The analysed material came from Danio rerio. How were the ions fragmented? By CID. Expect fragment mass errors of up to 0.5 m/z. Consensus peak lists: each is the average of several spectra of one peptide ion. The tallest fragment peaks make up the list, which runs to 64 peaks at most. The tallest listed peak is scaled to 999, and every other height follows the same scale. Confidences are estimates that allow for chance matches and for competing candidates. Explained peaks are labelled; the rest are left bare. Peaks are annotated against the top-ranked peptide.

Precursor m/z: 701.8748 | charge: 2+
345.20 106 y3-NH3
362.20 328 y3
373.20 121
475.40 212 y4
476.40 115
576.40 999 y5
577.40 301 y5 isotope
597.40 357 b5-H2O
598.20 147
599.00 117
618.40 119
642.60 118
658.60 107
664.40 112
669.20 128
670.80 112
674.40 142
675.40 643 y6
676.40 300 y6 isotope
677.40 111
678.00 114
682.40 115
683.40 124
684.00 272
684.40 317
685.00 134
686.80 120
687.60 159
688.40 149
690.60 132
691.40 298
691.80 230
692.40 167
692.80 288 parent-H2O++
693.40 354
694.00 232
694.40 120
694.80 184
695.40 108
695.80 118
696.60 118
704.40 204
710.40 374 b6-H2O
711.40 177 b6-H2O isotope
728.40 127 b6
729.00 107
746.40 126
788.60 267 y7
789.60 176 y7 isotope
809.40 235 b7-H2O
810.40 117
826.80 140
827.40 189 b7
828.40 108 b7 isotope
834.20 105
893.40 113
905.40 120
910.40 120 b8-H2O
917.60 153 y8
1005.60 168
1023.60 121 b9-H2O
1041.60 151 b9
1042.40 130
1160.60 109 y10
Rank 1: ELDQEIVTLNTK
How sure: 99%
Molecular formula: C60H103N15O23 | Calculated mass: 1401.7351 Da | Share of listed intensity explained: 48% | Cleavages seen: 7 of 11 | Stretches of unproven order: E1-L2, D3-Q4, N10-K12